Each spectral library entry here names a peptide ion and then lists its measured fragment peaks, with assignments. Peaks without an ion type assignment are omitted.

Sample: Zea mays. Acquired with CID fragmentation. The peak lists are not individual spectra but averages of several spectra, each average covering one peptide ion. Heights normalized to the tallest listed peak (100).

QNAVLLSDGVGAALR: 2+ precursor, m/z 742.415
226.08 (4) = b2-NH3
243.10 (7) = b2
297.11 (10) = b3-NH3
359.23 (6) = y3
395.20 (8) = b4-H2O
396.18 (36) = b4-NH3
413.21 (20) = b4
487.29 (20) = y5
509.27 (34) = b5-NH3
526.29 (14) = b5
586.35 (6) = y6
621.36 (4) = y13 2+
622.34 (11) = b6-NH3
639.37 (10) = b6
643.38 (26) = y7
709.37 (5) = b7-NH3
726.40 (3) = b7
733.40 (67) = precursor-H2O 2+
758.41 (23) = y8
841.42 (7) = b8
845.43 (100) = y9
958.52 (66) = y10
1071.60 (52) = y11
1170.67 (8) = y12
1241.71 (7) = y13
Confidence in the match: high

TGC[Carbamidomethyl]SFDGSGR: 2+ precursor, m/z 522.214
232.14 (2) = y2
248.06 (3) = int C[Carbamidomethyl]S
291.10 (5) = a3
302.14 (2) = y3-NH3
319.10 (11) = b3
319.17 (3) = y3
358.18 (1) = y4-H2O
376.19 (22) = y4
434.17 (3) = y8-H2O 2+
434.66 (2) = y8-NH3 2+
443.17 (10) = y8 2+
471.68 (1) = y9 2+
473.20 (3) = y5-H2O
491.21 (38) = y5
513.20 (3) = precursor-H2O 2+
513.70 (3) = precursor-H2O 2+ isotope
535.19 (2) = b5-H2O
620.27 (1) = y6-H2O
638.28 (59) = y6
668.23 (3) = b6
707.30 (5) = y7-H2O
725.31 (100) = y7
885.34 (35) = y8
942.36 (18) = y9
Confidence in the match: high

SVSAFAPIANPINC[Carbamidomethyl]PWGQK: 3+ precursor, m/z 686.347
306.14 (13) = int SAF
327.16 (11) = b4-H2O
377.17 (14) = int SAFA
474.23 (20) = b5-H2O
545.26 (15) = b6-H2O
550.26 (45) = y9 2+
563.28 (25) = b6
606.35 (14) = int PIANPI
615.32 (34) = y5
747.87 (80) = y13 2+
773.40 (15) = b8
775.34 (30) = y6
783.39 (26) = y14 2+
844.45 (18) = b9
889.39 (100) = y7
927.44 (19) = y17-NH3 2+
935.95 (20) = y17 2+
958.49 (32) = b10
1002.47 (17) = y8
1099.52 (47) = y9
1213.56 (16) = y10
Confidence in the match: high